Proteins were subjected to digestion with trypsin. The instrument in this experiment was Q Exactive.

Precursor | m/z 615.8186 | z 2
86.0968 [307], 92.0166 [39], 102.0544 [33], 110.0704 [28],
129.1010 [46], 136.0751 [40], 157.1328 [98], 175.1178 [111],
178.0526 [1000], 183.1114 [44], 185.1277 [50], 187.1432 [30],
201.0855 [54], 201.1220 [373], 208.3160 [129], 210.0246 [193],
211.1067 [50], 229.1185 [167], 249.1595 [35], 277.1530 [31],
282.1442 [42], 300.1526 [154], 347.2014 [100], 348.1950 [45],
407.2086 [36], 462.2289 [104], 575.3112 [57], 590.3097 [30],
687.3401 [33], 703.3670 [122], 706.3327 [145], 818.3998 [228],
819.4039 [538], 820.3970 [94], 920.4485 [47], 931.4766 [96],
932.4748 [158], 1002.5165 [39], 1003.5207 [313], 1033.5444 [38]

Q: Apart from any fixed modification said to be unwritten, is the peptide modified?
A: No modification to report.

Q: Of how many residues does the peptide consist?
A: Residues: 11.

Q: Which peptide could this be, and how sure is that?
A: {"EVALDQLDTAR": "99%"}

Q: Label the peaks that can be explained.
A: 201.1220 a2 | 86.0968 imm L/I | 818.3998 y7 | 229.1185 b2 | 300.1526 b3 | 703.3670 y6 | 175.1178 y1 | 462.2289 y4 | 347.2014 y3 | 931.4766 y8 | 575.3112 y5 | 211.1067 b2-H2O | 282.1442 b3-H2O | 1002.5165 y9 | 102.0544 a1

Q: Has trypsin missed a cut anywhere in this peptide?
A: None present.

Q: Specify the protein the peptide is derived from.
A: 6-deoxyerythronolide-B synthase (RAM_03165, A0A9R0NR65), residues 1177 to 1187.

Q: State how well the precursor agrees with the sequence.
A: Calculated m/z: 615.8199; error: -2.1 ppm.

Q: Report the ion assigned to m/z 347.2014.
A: Identity of m/z 347.2014: y3 - the last 3 residues (TAR), charge 1+.